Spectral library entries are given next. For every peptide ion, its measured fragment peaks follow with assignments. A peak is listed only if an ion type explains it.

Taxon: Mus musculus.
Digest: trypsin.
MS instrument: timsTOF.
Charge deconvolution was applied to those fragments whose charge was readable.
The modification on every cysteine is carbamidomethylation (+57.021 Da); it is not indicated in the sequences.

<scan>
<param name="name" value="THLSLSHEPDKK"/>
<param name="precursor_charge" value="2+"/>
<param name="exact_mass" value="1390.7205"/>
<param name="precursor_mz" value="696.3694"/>
<mz_array>102.055 110.072 129.102 130.086 147.113 211.119 221.104 239.114 275.208 334.188 341.182 352.198 368.188 421.215 439.228 487.287 534.303 598.324 621.338 645.850 687.370 753.387 758.389 822.402 840.419 887.442 905.446 953.498 1022.529 1040.536 1117.529 1135.619 1153.623 1245.615</mz_array>
<intensity_array>59 194 723 62 157 93 94 1000 261 26 112 371 82 37 69 259 38 35 34 97 115 49 36 39 106 37 190 68 26 389 98 18 447 78</intensity_array>
<annotation>"Imm-E" "Imm-H" "y1-18" "y1-17" "y1" "a2" "b2-18" "b2" "y2" "b3-18" "internal PDK" "b3" "y6-18(2+)" "b4-18" "b4" "y4" "b5-18" "y5-18" "b6-18" "y11(2+)" "p-18(2+)" "y6" "b7-18" "y7-18" "y7" "b8-18" "b8" "y8" "y9-18" "y9" "b10" "y10-18" "y10" "b11"</annotation>
</scan>
Probability correct: 0.99

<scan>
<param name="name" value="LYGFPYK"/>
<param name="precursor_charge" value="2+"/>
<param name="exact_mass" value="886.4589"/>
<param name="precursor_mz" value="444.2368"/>
<mz_array>70.066 84.081 86.097 120.081 129.102 130.086 136.076 147.113 205.097 233.128 249.159 261.123 277.155 310.175 334.178 389.216 407.229 554.292 611.321 774.381</mz_array>
<intensity_array>229 132 1000 207 172 62 416 109 22 69 176 55 22 24 11 12 264 16 118 57</intensity_array>
<annotation>"Imm-P" "Imm-K-17" "Imm-L/I" "Imm-F" "y1-18" "y1-17" "Imm-Y" "y1" "internal GF" "internal PY-28" "a2" "internal PY" "b2" "y2" "b3" "y3-18" "y3" "y4" "y5" "y6"</annotation>
</scan>
Probability correct: 0.99

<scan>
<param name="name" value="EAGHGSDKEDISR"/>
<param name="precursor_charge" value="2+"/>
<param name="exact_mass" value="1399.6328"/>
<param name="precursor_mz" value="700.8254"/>
<mz_array>110.072 175.119 240.098 367.174 375.236 377.156 395.169 572.274 600.778 601.298 747.400 949.475 1006.484 1026.413 1400.644</mz_array>
<intensity_array>276 221 70 89 323 47 54 166 33 40 74 51 440 46 1000</intensity_array>
<annotation>"Imm-H" "y1" "b3-18" "a4" "y3" "b4-18" "b4" "y10(2+)" "y11(2+)" "y5-18" "y6" "y8" "y9" "b10" "p"</annotation>
</scan>
Probability correct: 0.99

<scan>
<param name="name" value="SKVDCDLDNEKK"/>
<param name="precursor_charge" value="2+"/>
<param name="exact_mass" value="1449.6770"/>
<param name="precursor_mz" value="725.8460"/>
<mz_array>129.103 130.086 147.113 198.123 216.135 275.209 297.191 315.202 386.241 430.231 518.292 618.284 633.317 673.336 705.279 746.402 861.432 933.401 1021.450 1118.456 1136.488 1176.473 1235.554 1450.681</mz_array>
<intensity_array>1000 71 123 68 367 112 106 172 17 114 101 16 70 16 28 70 26 23 76 14 251 76 274 603</intensity_array>
<annotation>"y1-18" "y1-17" "y1" "b2-18" "b2" "y2" "b3-18" "b3" "y3-18" "b4" "y4" "y10(2+)" "y5" "y11-18(2+)" "b6" "y6" "y7" "b8" "y8" "y9-18" "y9" "b10" "y10" "p"</annotation>
</scan>
Probability correct: 0.99